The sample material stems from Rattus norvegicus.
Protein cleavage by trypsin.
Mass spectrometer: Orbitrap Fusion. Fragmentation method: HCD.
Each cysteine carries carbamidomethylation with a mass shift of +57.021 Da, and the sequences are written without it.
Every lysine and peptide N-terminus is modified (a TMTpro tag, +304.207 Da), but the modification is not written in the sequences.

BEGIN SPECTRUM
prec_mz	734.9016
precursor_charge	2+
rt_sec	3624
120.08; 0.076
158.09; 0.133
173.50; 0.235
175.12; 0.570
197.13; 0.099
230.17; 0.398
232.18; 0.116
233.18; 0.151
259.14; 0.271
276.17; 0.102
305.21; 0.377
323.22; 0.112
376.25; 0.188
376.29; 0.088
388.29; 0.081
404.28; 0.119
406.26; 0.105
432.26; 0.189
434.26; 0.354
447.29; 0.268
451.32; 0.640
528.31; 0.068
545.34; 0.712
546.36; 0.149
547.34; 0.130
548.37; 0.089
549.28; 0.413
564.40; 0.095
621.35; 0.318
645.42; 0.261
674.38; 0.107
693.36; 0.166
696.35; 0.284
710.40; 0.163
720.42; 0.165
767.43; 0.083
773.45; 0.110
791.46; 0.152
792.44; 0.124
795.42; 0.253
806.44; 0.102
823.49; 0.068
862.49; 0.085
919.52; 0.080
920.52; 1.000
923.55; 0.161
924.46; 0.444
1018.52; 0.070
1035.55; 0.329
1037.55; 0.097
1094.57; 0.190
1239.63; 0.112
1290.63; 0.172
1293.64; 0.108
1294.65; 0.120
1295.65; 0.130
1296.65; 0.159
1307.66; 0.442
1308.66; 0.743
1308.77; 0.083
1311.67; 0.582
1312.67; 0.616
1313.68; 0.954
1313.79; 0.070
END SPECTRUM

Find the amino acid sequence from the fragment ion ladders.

Taking the precursor at m/z 734.9016 with its charge of 2+, we get a neutral mass of 1467.789 Da.

From the C-terminus, the y series, with water plus one proton (19.018) as its origin:
y1 175.12: +156.10 = R
y2 276.17: +101.05 = T
y(n) 432.26: +156.09 = tentatively R, or G + V, order unknown
y(n) 545.34: +113.08 = L/I
y(n) 674.38: +129.04 = E
y(n) 773.45: +99.07 = V
y(n) 920.52: +147.07 = F
y(n) 1035.55: +115.03 = D
The whole peptide (MH+) lies 433.25 above the last y ion, matching E with the terminal +304.21

b series, reading in from the N-terminus, initial value a proton (1.007):
b1 434.26: +433.25 = E with the terminal +304.21
b2 549.28: +115.02 = D
b3 696.35: +147.07 = F
b4 795.42: +99.07 = V
b5 924.46: +129.04 = E
b6 1037.55: +113.09 = L/I
b7 1094.57: +57.02 = G
MH+ minus water minus the last b ion: 356.22 = a gap, left open

The complement of y 276.17 lies 99.06 from b 1094.57: V

Peptide match EDFVELGVTR; calc. mass 1467.789 Da. The masses do not tell L from I, so that choice is not read from the ladders.

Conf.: secure
Peaks accounted for: {"175.12": "y1", "276.17": "y2", "432.26": "y4", "545.34": "y5", "674.38": "y6", "773.45": "y7", "920.52": "y8", "1035.55": "y9", "434.26": "b1", "549.28": "b2", "696.35": "b3", "795.42": "b4", "924.46": "b5", "1037.55": "b6", "1094.57": "b7", "158.09": "y1-17", "259.14": "y2-17", "528.31": "y5-17", "1018.52": "y9-17", "406.26": "a1", "767.43": "a4", "120.08": "Imm-F", "305.21": "tag ion"}